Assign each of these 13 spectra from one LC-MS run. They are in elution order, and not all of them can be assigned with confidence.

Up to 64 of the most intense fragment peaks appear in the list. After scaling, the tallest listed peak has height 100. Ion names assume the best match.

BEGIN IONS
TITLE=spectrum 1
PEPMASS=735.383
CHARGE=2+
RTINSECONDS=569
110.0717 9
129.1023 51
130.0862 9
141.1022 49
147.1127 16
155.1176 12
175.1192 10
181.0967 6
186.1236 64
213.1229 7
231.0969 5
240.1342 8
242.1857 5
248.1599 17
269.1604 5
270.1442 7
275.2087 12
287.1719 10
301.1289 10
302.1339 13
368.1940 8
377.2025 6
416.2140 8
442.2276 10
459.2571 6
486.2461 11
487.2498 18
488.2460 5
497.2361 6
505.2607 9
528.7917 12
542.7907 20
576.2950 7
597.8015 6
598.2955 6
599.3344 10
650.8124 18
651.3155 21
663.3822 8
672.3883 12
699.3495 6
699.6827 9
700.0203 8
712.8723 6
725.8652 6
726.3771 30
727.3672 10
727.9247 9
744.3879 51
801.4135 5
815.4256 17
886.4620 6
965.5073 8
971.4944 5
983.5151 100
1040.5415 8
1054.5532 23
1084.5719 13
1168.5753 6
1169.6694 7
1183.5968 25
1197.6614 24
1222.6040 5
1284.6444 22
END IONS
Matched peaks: {"y1+ +K": 147.1127, "y2+ +T": 248.1599, "y3+ +E": 377.2025, "y4+ +Q": 505.2607, "y5+ +A": 576.2950, "y7+ +PA": 744.3879, "y8+ +A": 815.4256, "y9+ +A": 886.4620, "y10+ +P": 983.5151, "y11+ +A": 1054.5532, "y12+ +E": 1183.5968, "y13+ +T": 1284.6444, "b1+ +(cam)-K": 186.1236, "b2+ +T": 287.1719, "b3+ +E": 416.2140, "b4+ +A": 487.2498, "b7+ +PAA": 726.3771, "b10+ +PAA": 965.5073, "b12+ +QE": 1222.6040, "y1-H2O+": 129.1023, "y1-NH3+": 130.0862, "y7-NH3+": 727.3672, "b2-H2O+": 269.1604, "b2-NH3+": 270.1442, "a4+": 459.2571, "int. TE": 231.0969, "int. APA": 240.1342, "int. TEA": 302.1339, "int. PAAQ": 368.1940, "int. PAAQE": 497.2361}
Candidate: (cam)-KTEAPAAPAAQETK
Certainty: 70%
Close rivals: K(cam)TEAPAAPAAQETK 20%
Taxon: Homo sapiens

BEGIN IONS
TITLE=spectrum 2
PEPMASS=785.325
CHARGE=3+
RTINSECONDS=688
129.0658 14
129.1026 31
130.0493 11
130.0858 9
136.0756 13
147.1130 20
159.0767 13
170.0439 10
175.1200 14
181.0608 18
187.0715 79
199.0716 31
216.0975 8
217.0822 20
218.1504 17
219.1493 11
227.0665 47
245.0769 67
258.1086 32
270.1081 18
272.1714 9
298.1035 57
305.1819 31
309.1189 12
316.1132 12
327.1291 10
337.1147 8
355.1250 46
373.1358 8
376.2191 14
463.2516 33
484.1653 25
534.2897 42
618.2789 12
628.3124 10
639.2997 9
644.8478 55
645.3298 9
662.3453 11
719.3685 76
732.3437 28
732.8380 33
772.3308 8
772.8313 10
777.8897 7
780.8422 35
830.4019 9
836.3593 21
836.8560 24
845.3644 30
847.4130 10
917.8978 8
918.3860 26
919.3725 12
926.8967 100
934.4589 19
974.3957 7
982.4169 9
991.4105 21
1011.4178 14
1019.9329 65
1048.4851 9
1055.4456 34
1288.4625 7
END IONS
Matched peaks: {"y1+ +K": 147.1130, "y2+ +A": 218.1504, "y3+ +S": 305.1819, "y4+ +A": 376.2191, "y5+ +S": 463.2516, "y6+ +A": 534.2897, "y7+ +Q": 662.3453, "y8+ +G": 719.3685, "y10+ +SQ": 934.4589, "y15++": 780.8422, "y16++ +E": 845.3644, "y17++ +Y": 926.8967, "y18++ +E": 991.4105, "y19++ +G": 1019.9329, "y20++ +A": 1055.4456, "b2+ +ED": 245.0769, "b3+ +A": 316.1132, "b4+ +G": 373.1358, "y1-H2O+": 129.1026, "y1-NH3+": 130.0858, "y9-NH3+": 830.4019, "y15-NH3++": 772.3308, "y16-H2O++": 836.3593, "y16-NH3++": 836.8560, "y17-H2O++": 917.8978, "y17-NH3++": 918.3860, "y18-H2O++": 982.4169, "y19-NH3++": 1011.4178, "b2-H2O+": 227.0665, "b3-H2O+": 298.1035, "b4-H2O+": 355.1250, "b5-H2O+": 484.1653, "b11-H2O+": 1288.4625, "a2+": 217.0822, "int. AG": 129.0658, "int. AS": 159.0767, "int. DA": 187.0715, "int. SQ": 216.0975, "int. AGE": 258.1086, "immonium Y": 136.0756, "y15-NH3++ M+1": 772.8313}
Candidate: EDAGEYEC(cam)H(cam)ASNSQGQASASAK
Certainty: 70%
Close rivals: something unlisted 30%

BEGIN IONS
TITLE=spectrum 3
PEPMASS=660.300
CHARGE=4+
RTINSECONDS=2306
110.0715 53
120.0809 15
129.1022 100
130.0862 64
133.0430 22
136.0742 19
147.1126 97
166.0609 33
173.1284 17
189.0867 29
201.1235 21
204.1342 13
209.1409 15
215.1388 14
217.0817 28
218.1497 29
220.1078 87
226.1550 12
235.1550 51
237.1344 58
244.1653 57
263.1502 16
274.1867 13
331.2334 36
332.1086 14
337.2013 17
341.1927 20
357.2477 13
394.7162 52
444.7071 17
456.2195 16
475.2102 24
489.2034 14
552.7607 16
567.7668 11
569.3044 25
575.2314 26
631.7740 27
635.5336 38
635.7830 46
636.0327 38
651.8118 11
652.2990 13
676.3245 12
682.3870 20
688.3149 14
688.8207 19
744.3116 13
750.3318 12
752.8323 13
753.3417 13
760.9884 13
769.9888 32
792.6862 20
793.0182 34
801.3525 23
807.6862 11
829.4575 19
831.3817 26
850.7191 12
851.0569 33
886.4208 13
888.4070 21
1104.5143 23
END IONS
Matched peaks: {"y1+ +K": 147.1126, "y2+ +A": 218.1497, "y3+ +L": 331.2334, "y6++ +RAD": 337.2013, "y7++ +D": 394.7162, "y10++ +C(cam)AD": 567.7668, "y12++ +LE": 688.8207, "y20+++": 792.6862, "b2+ +(+26)-VH": 263.1502, "b7++": 489.2034, "b9++ +GD": 575.2314, "b10++ +L": 631.7740, "b11++ +L": 688.3149, "b12++ +E": 752.8323, "b19+++": 769.9888, "b20+++ +L": 807.6862, "y1-H2O+": 129.1022, "y1-NH3+": 130.0862, "y2-NH3+": 201.1235, "y8-NH3+": 886.4208, "a2+": 235.1550, "immonium H": 110.0715, "immonium C(cam)": 133.0430, "y20+++ M+1": 793.0182}
Candidate: (+26)-VHKEC(cam)C(cam)HGDLLEC(cam)ADDRADLAK
Certainty: 35%
Close rivals: something unlisted 65%

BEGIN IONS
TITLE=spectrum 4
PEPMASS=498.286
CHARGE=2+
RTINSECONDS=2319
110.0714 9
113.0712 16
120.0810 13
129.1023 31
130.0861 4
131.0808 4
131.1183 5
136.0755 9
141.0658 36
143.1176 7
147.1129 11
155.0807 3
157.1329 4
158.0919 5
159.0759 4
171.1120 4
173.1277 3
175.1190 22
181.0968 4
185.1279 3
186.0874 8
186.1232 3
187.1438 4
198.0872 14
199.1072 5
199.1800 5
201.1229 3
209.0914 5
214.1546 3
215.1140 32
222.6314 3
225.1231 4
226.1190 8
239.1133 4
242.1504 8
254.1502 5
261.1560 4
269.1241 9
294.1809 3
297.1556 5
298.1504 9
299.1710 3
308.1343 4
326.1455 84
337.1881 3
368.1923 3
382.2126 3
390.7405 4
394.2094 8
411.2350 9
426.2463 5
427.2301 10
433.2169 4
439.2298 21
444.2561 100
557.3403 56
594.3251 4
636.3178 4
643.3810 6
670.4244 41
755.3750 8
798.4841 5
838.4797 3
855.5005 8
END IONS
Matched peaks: {"y1+ +R": 175.1190, "y4+ +PTA": 444.2561, "y5+ +I": 557.3403, "y6+ +I": 670.4244, "y7+ +Q": 798.4841, "y8+ +G": 855.5005, "b2+ +(+26)-GG": 141.0658, "b3+ +G": 198.0872, "b4+ +Q": 326.1455, "b5+ +I": 439.2298, "y1-NH3+": 158.0919, "y4-H2O+": 426.2463, "y4-NH3+": 427.2301, "y7-H2O++": 390.7405, "y8-NH3+": 838.4797, "b4-H2O+": 308.1343, "a2+": 113.0712, "a4+": 298.1504, "a5+": 411.2350, "int. PT-CO": 171.1120, "int. PT-H2O": 181.0968, "int. GQ": 186.0874, "int. PT": 199.1072, "int. QI-CO": 214.1546, "int. QI": 242.1504, "int. GQI": 299.1710}
Candidate: (+26)-GGGQIIPTAR
Certainty: 90%

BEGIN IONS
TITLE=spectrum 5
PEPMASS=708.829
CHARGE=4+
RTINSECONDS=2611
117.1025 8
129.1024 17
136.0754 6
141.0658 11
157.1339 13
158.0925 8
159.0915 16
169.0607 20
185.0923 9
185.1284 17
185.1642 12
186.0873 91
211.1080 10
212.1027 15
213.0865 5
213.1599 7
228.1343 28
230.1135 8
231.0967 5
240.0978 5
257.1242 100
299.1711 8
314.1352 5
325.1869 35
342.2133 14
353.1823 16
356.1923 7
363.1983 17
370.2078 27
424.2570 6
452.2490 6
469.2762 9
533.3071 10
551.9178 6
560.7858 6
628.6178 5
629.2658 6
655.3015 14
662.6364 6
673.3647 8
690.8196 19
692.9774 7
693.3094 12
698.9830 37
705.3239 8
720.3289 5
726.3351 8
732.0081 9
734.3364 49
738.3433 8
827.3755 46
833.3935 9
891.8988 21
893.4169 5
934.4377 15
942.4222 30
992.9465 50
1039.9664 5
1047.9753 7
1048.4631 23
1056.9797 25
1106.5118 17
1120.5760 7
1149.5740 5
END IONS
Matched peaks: none
Candidate: no reliable match

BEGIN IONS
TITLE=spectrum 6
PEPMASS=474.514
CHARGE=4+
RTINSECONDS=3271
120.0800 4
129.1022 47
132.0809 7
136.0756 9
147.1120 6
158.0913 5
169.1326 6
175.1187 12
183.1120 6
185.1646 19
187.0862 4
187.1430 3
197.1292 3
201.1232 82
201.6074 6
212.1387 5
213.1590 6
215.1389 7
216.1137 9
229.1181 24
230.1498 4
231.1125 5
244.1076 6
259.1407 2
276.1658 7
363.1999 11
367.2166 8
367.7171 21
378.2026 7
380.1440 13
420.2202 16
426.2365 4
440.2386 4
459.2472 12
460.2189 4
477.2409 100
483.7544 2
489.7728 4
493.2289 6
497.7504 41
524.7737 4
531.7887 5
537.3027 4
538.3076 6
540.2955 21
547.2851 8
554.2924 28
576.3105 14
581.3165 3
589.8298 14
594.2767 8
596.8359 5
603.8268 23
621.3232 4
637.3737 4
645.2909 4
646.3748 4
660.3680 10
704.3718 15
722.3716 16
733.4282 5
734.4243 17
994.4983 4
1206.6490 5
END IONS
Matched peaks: {"y1+ +R": 175.1187, "y2+ +T": 276.1658, "y3+ +S": 363.1999, "y4+ +G": 420.2202, "y5+ +G": 477.2409, "y6+ +V": 576.3105, "b2+ +LD": 229.1181, "b7++": 440.2386, "b8+ +D": 994.4983, "b8++": 497.7504, "b9++ +I": 554.2924, "b10+ +V": 1206.6490, "b10++": 603.8268, "b11++ +L": 660.3680, "y1-NH3+": 158.0913, "y2-NH3+": 259.1407, "y4-H2O++": 201.6074, "y5-NH3+": 460.2189, "b4-H2O+": 426.2365, "a2+": 201.1232, "int. IV-CO": 185.1646, "int. IV": 213.1590}
Candidate: LDKSQIH(cam)DIVLVGGSTR
Certainty: 60%
Close rivals: (cam)-LDKSQIHDIVLVGGSTR 5%; LDK(cam)SQIHDIVLVGGSTR 5%; something unlisted 30%

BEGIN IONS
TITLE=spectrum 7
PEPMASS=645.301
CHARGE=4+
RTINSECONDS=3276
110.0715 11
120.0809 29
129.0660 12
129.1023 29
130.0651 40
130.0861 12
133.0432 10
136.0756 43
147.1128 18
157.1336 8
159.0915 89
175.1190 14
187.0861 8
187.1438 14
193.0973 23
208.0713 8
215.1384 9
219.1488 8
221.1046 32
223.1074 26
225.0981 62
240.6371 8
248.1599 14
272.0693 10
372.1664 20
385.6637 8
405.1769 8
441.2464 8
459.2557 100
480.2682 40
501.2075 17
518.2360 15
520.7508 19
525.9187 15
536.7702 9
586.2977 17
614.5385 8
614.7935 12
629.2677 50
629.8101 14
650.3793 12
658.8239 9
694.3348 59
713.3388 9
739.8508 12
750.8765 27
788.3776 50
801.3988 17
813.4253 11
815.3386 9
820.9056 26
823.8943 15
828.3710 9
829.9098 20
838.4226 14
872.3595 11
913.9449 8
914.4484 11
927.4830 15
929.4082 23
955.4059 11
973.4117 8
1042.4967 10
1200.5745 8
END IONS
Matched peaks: none
Candidate: no confident match

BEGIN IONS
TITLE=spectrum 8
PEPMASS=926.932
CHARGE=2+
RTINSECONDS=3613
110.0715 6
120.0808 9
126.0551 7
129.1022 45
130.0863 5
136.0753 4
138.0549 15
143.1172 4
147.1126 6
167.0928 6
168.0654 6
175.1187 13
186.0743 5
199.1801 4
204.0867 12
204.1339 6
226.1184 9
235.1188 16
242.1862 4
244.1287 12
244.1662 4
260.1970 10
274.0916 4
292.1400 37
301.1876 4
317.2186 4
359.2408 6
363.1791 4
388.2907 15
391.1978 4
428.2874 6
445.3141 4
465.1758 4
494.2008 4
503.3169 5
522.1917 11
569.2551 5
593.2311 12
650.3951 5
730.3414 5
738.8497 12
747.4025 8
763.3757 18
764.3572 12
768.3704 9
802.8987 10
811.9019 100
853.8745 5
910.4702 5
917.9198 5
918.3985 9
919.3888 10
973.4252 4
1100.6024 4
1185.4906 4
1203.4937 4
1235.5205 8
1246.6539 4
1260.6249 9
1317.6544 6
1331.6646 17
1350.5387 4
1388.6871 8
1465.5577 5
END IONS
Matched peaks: {"y1+ +K": 147.1126, "y2+ +L": 260.1970, "y3+ +K": 388.2907, "y4+ +D": 503.3169, "y9+": 1100.6024, "y10+ +C(cam)": 1260.6249, "y11+ +A": 1331.6646, "y12++ +H(cam)": 763.3757, "y13++ +P": 811.9019, "b4+": 522.1917, "b5+ +A": 593.2311, "b11+": 1350.5387, "b12+ +D": 1465.5577, "b14++ +KL": 853.8745, "y1-H2O+": 129.1022, "y1-NH3+": 130.0863, "y2-H2O+": 242.1862, "y13-H2O++": 802.8987, "a4+": 494.2008, "precursor-H2O++": 917.9198, "int. DK": 244.1287, "int. PH(cam)": 292.1400, "int. PH(cam)A": 363.1791, "int. FDK": 391.1978, "immonium H": 110.0715, "immonium F": 120.0808, "immonium Y": 136.0753}
Candidate: DDPH(cam)AC(cam)YSTVFDKLK
Certainty: 75%
Close rivals: something unlisted 25%

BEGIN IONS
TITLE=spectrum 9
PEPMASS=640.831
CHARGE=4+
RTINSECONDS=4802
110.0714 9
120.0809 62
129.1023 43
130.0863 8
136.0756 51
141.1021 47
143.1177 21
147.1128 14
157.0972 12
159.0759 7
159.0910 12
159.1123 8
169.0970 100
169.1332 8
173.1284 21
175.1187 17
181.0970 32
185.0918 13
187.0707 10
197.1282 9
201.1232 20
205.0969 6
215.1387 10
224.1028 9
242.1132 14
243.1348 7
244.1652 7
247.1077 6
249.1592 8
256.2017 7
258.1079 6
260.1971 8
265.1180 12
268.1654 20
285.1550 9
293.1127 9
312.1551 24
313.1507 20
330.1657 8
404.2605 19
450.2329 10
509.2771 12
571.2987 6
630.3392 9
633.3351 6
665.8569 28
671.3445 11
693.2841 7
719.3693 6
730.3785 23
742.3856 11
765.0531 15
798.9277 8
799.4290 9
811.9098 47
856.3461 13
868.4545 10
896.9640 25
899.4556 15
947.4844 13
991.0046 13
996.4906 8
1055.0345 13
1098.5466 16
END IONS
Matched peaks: {"y1+ +R": 175.1187, "y3+ +KT": 404.2605, "y5+ +ND": 633.3351, "y10++": 630.3392, "y11++ +A": 665.8569, "y12++ +E": 730.3785, "y13++ +Y": 811.9098, "y14++ +I": 868.4545, "y15++ +G": 896.9640, "y16++ +T": 947.4844, "y17++ +S": 991.0046, "y19++ +GA": 1055.0345, "y20++ +S": 1098.5466, "y21+++ +P": 765.0531, "b2+ +(+26)-AA": 169.0970, "b3+ +V": 268.1654, "b6+ +PSG": 509.2771, "a2+": 141.1021, "int. PS-CO": 157.0972, "int. AS": 159.0759, "int. VP-CO": 169.1332, "int. PS": 185.0918, "int. VP": 197.1282, "int. LE-CO": 215.1387, "int. PSG-H2O": 224.1028, "int. PSG": 242.1132, "int. LE": 243.1348, "int. YE-CO": 265.1180, "int. YE": 293.1127, "int. PSGA": 313.1507, "immonium Y": 136.0756}
Candidate: (+26)-AAVPSGASTGIYEALELRDNDKTR
Certainty: 80%
Close rivals: something unlisted 20%

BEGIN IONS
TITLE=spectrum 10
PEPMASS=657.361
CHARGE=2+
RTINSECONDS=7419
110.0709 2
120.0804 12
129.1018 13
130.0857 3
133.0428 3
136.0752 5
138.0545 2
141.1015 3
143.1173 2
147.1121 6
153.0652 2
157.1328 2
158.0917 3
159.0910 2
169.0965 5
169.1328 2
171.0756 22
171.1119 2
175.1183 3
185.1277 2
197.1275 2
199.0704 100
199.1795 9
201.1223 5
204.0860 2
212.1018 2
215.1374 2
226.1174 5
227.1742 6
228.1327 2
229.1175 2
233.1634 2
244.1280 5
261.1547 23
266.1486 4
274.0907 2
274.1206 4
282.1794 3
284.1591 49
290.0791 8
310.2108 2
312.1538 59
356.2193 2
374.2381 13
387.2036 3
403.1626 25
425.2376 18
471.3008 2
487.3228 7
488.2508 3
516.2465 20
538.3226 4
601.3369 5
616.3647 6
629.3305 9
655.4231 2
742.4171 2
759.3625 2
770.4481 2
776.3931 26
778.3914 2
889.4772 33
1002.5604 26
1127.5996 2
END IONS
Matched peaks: {"y1+ +K": 147.1121, "y2+ +N": 261.1547, "y3+ +I": 374.2381, "y4+ +L": 487.3228, "y5+ +E": 616.3647, "y6+ +C(cam)": 776.3931, "y7+ +L": 889.4772, "y8+ +I": 1002.5604, "b2+ +(+26)-DG": 199.0704, "b3+ +I": 312.1538, "b4+ +I": 425.2376, "b5+ +L": 538.3226, "y1-H2O+": 129.1018, "y1-NH3+": 130.0857, "y2-NH3+": 244.1280, "y6-NH3+": 759.3625, "a2+": 171.0756, "a3+": 284.1591, "int. GI-CO": 143.1173, "int. GI": 171.1119, "int. II-CO": 199.1795, "int. II": 227.1742, "int. IN": 228.1327, "int. LC(cam)": 274.1206, "int. C(cam)E": 290.0791, "int. ELI": 356.2193, "int. ILC(cam)": 387.2036, "int. LC(cam)E": 403.1626, "int. ILC(cam)E": 516.2465, "immonium C(cam)": 133.0428}
Candidate: (+26)-DGIILC(cam)ELINK
Certainty: 90%
Taxon: Homo sapiens

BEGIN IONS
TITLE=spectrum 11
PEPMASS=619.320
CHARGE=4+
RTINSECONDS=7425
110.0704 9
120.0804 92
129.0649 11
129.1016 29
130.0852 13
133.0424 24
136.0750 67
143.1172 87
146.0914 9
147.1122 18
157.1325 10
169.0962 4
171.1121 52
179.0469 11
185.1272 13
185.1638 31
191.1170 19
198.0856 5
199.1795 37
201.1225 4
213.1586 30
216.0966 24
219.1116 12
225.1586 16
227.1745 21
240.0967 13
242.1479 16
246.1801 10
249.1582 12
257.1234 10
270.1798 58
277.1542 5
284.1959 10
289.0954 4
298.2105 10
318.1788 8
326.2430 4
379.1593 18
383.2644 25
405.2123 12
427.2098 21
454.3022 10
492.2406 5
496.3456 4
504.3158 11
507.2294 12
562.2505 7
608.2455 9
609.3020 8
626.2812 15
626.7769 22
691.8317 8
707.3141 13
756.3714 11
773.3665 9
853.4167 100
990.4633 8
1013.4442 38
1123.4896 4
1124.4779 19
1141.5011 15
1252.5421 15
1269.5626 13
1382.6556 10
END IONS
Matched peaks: {"y1+ +K": 147.1122, "y2+ +V": 246.1801, "y5+ +D(-h2o)EH": 609.3020, "y6+ +F": 756.3714, "y7+ +P": 853.4167, "y7++": 427.2098, "y8+ +C(cam)": 1013.4442, "y8++": 507.2294, "y9+ +Q": 1141.5011, "y10+ +Q": 1269.5626, "y11+ +L": 1382.6556, "y11++": 691.8317, "y12++ +Y": 773.3665, "b2+ +GL": 171.1121, "b3+ +V": 270.1798, "b4+ +L": 383.2644, "b5+ +I": 496.3456, "y1-H2O+": 129.1016, "y1-NH3+": 130.0852, "y9-H2O+": 1123.4896, "y9-NH3+": 1124.4779, "y9-H2O++": 562.2505, "y10-NH3+": 1252.5421, "y10-H2O++": 626.2812, "y10-NH3++": 626.7769, "a2+": 143.1172, "int. IA-CO": 157.1325, "int. IA": 185.1272, "int. LV-CO": 185.1638, "int. AF-CO": 191.1170, "int. SQ-H2O": 198.0856, "int. LI-CO": 199.1795, "int. LV": 213.1586, "int. SQ": 216.0966, "int. AF": 219.1116, "int. LI": 227.1745, "int. LQ": 242.1479, "int. YL-CO": 249.1582, "int. QQ": 257.1234, "int. YL": 277.1542, "int. QC(cam)": 289.0954, "int. LIA": 298.2105, "int. LVL": 326.2430, "int. SQY": 379.1593, "int. QYL": 405.2123, "int. SQYL": 492.2406, "int. PFD(-h2o)EH": 608.2455, "int. PFD(-h2o)EHV": 707.3141, "immonium H": 110.0704, "immonium F": 120.0804, "immonium C(cam)": 133.0424, "immonium Y": 136.0750}
Candidate: GLVLIAFSQYLQQC(cam)PFD(-h2o)EHVK
Certainty: 75%
Close rivals: GLVLIAFSQYLQQC(cam)PFDE(-h2o)HVK 10%; something unlisted 15%
Taxon: Bos taurus

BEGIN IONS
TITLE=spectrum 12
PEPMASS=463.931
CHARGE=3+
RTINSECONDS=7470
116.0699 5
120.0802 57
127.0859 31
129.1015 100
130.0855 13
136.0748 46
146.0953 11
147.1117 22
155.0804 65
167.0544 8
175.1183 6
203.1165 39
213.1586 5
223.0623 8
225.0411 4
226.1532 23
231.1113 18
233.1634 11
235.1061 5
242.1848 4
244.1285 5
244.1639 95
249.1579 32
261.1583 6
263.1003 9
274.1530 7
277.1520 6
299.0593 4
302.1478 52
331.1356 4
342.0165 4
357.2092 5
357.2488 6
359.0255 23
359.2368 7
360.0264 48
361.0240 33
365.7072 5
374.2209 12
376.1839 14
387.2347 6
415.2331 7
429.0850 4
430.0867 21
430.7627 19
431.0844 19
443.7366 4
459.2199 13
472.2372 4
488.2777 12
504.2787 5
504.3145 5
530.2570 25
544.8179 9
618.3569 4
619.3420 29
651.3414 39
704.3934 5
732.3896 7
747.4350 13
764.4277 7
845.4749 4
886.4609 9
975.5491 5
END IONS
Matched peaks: {"y1+ +K": 147.1117, "y2+ +P": 244.1639, "y3+ +L": 357.2488, "y4+ +F": 504.3145, "y5+ +D": 619.3420, "y6+ +K": 747.4350, "y6++": 374.2209, "y7++ +L": 430.7627, "y8+ +D": 975.5491, "y8++": 488.2777, "y9++ +L": 544.8179, "y10++ +F": 618.3569, "b2+ +(+26)-AG": 155.0804, "b3+ +F": 302.1478, "b4+ +L": 415.2331, "b5+ +D": 530.2570, "b8+ +LKD": 886.4609, "b8++": 443.7366, "y1-H2O+": 129.1015, "y1-NH3+": 130.0855, "y2-H2O+": 226.1532, "y6-NH3++": 365.7072, "a2+": 127.0859, "a3+": 274.1530, "a4+": 387.2347, "int. FL-CO": 233.1634, "int. DF-CO": 235.1061, "int. LK": 242.1848, "int. KD": 244.1285, "int. FL": 261.1583, "int. DF": 263.1003, "int. DLK": 357.2092, "int. FLD": 376.1839, "int. DLKD": 472.2372, "int. LKDF": 504.2787, "immonium F": 120.0802}
Candidate: (+26)-AGFLDLKDFLPK
Certainty: 90%
Taxon: Homo sapiens

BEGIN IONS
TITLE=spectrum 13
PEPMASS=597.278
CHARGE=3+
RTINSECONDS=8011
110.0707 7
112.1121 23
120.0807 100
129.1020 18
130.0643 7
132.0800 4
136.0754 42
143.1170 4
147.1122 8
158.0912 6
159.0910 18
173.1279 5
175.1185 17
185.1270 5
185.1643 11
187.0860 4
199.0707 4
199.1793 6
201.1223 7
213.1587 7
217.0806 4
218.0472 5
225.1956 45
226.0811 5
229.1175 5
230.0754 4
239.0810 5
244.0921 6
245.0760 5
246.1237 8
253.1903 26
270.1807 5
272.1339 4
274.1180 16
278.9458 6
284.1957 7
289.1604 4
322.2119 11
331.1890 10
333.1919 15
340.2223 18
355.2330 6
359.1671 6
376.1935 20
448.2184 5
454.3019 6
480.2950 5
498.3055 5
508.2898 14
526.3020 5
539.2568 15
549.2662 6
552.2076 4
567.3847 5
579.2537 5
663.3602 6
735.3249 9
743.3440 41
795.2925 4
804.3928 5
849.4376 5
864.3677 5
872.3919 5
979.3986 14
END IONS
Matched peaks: {"y1+ +R": 175.1185, "y2+ +N": 289.1604, "y3+ +S": 376.1935, "y4+ +Y": 539.2568, "y6+ +FG": 743.3440, "y7+ +E": 872.3919, "b2+ +(+26)-LI": 253.1903, "b3+ +S": 340.2223, "b4+ +W": 526.3020, "b6+ +YD": 804.3928, "y1-NH3+": 158.0912, "y2-NH3+": 272.1339, "y3-NH3+": 359.1671, "y5-NH3+": 579.2537, "b3-H2O+": 322.2119, "b4-H2O+": 508.2898, "a1+": 112.1121, "a2+": 225.1956, "a4+": 498.3055, "int. IS-CO": 173.1279, "int. IS": 201.1223, "int. NE-H2O": 226.0811, "int. DN": 230.0754, "int. NE": 244.0921, "int. SW-CO": 246.1237, "int. SW": 274.1180, "int. SWYD": 552.2076, "immonium F": 120.0807, "immonium Y": 136.0754, "immonium W": 159.0910}
Candidate: (+26)-LISWYDNEFGYSNR
Certainty: 85%
Close rivals: something unlisted 15%
Taxon: Homo sapiens

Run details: Material from Homo sapiens was analysed. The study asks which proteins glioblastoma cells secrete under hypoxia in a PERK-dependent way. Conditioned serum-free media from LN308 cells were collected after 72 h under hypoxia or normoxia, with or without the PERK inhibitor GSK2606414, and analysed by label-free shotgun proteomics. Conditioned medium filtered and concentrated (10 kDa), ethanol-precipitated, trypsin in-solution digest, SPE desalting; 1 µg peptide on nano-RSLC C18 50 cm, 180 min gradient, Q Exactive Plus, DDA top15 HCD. The sample: strain: LN308 glioblastoma cell line; material: conditioned medium (secretome); medium: serum-free DMEM; extract: ethanol-precipitated proteins, tryptic digest. The peptides result from digestion with trypsin. The method of fragmentation was HCD.